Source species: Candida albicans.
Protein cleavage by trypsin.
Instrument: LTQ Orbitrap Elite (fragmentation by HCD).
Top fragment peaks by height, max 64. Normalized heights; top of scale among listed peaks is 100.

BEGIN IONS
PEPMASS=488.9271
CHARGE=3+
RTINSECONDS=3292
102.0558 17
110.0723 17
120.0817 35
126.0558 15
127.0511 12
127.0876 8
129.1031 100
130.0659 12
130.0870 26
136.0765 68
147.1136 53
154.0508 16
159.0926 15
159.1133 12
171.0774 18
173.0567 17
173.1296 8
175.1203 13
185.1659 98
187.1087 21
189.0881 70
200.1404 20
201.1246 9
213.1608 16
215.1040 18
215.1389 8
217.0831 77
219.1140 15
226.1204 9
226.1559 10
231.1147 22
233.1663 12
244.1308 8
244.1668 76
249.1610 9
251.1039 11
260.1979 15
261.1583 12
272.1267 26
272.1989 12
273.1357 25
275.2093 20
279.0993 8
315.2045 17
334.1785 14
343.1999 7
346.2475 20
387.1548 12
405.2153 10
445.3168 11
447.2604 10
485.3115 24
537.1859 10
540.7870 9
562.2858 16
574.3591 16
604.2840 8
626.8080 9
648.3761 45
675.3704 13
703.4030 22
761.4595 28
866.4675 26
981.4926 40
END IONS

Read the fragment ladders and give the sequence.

The neutral mass of the precursor (m/z 488.9271, 3+) is 1463.759 Da.

From a start of water plus a proton (19.018), the y ions read from the C-terminal end:
y1 147.1136: +128.0958 = K
y2 275.2093: +128.0957 = K
y3 346.2475: +71.0382 = A
y4 445.3168: +99.0693 = V
y5 574.3591: +129.0423 = E
y6 703.4030: +129.0439 = E
y7 866.4675: +163.0645 = Y
y8 981.4926: +115.0251 = D
The last y ion falls 483.27 short of MH+, which corresponds to a stretch of undetermined residues

Partial sequence: <483.27>DYEEVAKK.

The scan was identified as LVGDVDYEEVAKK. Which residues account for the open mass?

483.27 Da is LVGDV, whose residues add up to 483.269.
The whole peptide comes to 1463.751 Da, against 1463.759 measured.

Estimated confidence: 0.99
Labelled peaks:
  102.0558 imm. E
  129.1031 y1-18
  130.0870 y1-17
  136.0765 imm. Y
  147.1136 y1
  185.1659 a2
  213.1608 b2
  272.1267 internal VGD
  275.2093 y2
  343.1999 y6-18^2
  346.2475 y3
  387.1548 internal GDVD
  445.3168 y4
  537.1859 internal DYEE
  540.7870 y9^2
  574.3591 y5
  626.8080 y11^2
  703.4030 y6
  866.4675 y7
  981.4926 y8
Probably mixed in: SEIYGLAPK/2 at m/z 489.27, with b2 217.0831, y2 244.1668, y3 315.2045, y5 485.3115, y6 648.3761, y7 761.4595